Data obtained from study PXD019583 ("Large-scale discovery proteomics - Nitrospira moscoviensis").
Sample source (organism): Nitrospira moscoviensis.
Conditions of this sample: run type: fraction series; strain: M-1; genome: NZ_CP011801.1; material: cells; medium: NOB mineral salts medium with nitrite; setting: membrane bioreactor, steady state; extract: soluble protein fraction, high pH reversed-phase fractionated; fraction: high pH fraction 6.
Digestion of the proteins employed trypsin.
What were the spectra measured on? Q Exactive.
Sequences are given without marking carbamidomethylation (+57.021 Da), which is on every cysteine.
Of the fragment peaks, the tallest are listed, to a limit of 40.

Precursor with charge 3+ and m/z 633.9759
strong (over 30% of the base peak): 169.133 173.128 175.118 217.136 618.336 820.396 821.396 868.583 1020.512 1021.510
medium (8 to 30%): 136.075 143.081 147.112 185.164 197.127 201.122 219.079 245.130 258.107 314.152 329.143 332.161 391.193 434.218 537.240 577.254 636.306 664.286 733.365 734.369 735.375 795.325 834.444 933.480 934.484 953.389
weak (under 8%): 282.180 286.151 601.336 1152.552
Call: DGHQVVVVLSAMSGETDR, very strong, 99%
Formula: C78H130N24O29S | Mass error: -5.1 ppm | Share of listed intensity explained: 19% | Bond coverage: 10 of 17 | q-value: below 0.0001 | Protein's organism: Nitrospira moscoviensis | Neutral mass: 1898.906 Da
Peak assignments:
ion	m/z
y1	175.118
y3	391.193
b5	537.240
y5	577.254
b6	636.306
y6	664.286
b7	735.375
y7	795.325
b8	834.444
y9	953.389
Probably co-isolated: LMSISDALMQR (2+), giving b2 245.130, b3 332.161, y3 434.218, y5 618.336, y6 733.365, y7 820.396, y8 933.480, y9 1020.512